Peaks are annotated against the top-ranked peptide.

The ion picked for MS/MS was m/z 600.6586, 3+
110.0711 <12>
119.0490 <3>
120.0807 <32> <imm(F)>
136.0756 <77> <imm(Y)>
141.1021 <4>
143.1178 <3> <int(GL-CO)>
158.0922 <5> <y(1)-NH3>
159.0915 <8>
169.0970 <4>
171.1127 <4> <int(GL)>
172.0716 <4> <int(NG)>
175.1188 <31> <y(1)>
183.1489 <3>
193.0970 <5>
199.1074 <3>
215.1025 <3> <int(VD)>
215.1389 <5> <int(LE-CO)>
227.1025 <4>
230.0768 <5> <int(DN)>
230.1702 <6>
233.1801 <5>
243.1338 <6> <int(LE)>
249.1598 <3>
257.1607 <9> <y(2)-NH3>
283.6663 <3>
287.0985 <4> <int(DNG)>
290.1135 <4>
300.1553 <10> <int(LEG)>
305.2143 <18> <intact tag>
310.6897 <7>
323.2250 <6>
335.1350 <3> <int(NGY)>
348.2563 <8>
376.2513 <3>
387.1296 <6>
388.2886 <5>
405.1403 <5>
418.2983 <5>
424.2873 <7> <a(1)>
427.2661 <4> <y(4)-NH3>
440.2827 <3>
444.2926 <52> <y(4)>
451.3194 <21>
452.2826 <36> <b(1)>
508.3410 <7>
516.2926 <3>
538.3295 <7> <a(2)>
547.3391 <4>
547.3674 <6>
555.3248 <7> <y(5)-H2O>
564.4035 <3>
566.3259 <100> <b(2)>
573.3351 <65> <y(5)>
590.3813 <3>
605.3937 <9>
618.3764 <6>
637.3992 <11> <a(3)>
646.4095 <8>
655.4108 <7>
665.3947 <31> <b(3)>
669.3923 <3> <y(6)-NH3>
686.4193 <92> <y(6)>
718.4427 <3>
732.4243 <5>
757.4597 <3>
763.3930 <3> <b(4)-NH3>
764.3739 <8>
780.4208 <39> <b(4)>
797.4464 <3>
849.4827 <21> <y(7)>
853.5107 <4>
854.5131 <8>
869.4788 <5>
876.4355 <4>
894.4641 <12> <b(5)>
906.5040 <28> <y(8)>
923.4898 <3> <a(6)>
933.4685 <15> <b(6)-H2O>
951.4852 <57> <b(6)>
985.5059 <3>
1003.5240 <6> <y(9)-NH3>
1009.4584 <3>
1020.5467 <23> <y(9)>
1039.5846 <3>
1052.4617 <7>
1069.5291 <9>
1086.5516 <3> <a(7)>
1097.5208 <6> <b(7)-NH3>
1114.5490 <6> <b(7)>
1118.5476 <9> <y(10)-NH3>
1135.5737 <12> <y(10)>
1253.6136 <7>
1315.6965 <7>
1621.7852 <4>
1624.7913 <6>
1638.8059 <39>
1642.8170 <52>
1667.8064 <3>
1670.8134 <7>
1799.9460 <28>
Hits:
1. (tmtpro)-FNVDNGYLEGLVR (0.99)
Modifications: a TMTpro tag on the N-terminus
Chemical formula: C75[13C]7H127N19[15N]2O24
Intensity explained: 68%
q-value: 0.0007
Protein's organism: Rattus norvegicus
Termini: one end was not made by the enzyme

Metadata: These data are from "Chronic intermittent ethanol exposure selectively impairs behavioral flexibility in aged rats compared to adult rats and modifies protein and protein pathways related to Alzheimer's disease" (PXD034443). Derived from Rattus norvegicus. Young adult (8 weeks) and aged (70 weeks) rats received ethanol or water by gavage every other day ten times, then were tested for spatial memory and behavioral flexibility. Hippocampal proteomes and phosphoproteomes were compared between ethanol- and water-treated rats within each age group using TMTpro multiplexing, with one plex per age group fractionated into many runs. Sample conditions: material: hippocampus; time: aged (70 weeks old at start); tmt mix: ethanol gavage and water gavage rats; fraction: 17. Digest: trypsin. Spectra were acquired on Q Exactive HF.